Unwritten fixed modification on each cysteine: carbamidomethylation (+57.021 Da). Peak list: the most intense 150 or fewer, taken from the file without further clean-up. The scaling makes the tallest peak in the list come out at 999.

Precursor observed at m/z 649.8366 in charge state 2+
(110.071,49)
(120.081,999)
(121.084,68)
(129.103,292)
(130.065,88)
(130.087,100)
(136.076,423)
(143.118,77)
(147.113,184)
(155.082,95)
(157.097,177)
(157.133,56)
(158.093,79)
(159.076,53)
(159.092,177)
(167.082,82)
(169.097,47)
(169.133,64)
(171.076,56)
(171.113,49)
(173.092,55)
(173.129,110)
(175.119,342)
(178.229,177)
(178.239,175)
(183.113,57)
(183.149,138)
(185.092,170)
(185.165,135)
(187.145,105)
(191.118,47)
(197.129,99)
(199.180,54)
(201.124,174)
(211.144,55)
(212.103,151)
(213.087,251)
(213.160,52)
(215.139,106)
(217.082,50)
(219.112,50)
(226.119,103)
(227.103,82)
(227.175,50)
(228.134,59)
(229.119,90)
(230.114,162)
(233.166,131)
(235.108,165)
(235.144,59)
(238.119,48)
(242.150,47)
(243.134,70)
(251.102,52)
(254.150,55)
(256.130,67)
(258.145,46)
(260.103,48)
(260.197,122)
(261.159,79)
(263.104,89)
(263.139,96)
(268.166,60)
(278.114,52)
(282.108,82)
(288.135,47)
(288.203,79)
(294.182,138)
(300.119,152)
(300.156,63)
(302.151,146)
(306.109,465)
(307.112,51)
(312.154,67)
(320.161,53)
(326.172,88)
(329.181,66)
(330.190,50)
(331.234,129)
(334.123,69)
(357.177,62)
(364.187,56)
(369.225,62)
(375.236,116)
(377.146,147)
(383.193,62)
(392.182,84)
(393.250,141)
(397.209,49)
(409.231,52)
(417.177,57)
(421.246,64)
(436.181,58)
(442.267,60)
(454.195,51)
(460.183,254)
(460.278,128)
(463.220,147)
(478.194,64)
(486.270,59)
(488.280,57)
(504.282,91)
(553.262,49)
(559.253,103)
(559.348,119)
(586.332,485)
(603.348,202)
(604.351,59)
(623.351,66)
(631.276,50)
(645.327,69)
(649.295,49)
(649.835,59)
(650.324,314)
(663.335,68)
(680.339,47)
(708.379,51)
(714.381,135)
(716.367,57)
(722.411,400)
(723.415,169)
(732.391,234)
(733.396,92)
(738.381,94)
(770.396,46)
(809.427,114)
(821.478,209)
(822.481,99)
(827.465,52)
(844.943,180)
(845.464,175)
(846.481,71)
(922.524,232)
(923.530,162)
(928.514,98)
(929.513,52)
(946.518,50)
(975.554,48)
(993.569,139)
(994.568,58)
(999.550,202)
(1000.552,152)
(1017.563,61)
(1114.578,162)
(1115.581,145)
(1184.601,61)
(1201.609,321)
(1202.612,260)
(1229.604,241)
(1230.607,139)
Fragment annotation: imm. F at 120.081, imm. F+i at 121.084, y1-H2O at 129.103, y1-NH3 at 130.087, imm. Y at 136.076, y1 at 147.113, y2 at 260.197, a2 at 278.114, VEA internal at 300.156, FAT-H2O internal at 302.151, b2 at 306.109, b2+i at 307.112, FAT internal at 320.161, y3 at 331.234, TVY internal at 364.187, b3 at 377.146, YVE internal at 392.182, y4-H2O at 442.267, b4-H2O at 460.183, y4 at 460.278, YVEA internal at 463.220, b4 at 478.194, y9-H2O^2 at 488.280, b5-H2O at 559.253, y5 at 559.348, prec^2 at 649.835, y6 at 722.411, y6+i at 723.415, y7 at 821.478, y7+i at 822.481, y8 at 922.524, y8+i at 923.530, y9-H2O at 975.554, y9 at 993.569, y9+i at 994.568
Best match: [+43.0058]-DFATVYVEAIK (85%)
PTMs: carbamylation on the N-terminus; Molecular formula: C60H91N13O19; Monoisotopic mass: 1297.6554 Da; Precursor mass error: +2.5 ppm; Matched intensity: 33%; Protein match: Apolipoprotein A-I (APOA1, P15497); Residues the ladder does not order: D1-F2

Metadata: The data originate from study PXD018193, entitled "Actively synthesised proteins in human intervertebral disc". Biological source: Homo sapiens. Sample conditions: material: nucleus pulposus; treatment: ex vivo explant culture with heavy arginine and lysine in hypoxia (1% oxygen); time: 7 days; medium: arginine- and lysine-free alpha-MEM with 10% dialysed FBS, Arg6 and Lys4. Proteins were cut into peptides with trypsin. Mass spectrometer Orbitrap Fusion Lumos, fragmentation HCD.